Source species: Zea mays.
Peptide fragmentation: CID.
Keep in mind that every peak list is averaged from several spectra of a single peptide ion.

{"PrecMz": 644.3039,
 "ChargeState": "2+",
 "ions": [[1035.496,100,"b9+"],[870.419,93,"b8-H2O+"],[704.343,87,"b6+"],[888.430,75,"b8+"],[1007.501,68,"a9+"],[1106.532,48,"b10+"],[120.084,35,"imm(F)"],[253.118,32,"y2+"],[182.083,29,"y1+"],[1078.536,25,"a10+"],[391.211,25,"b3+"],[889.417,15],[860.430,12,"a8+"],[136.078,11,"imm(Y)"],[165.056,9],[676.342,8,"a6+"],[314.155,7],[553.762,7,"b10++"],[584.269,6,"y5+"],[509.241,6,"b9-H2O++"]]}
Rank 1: SFRPSEPSFAY (prob. 99%)
Modifications: none
Molecular formula: C60H82N14O18
Theoretical neutral mass: 1286.5932 Da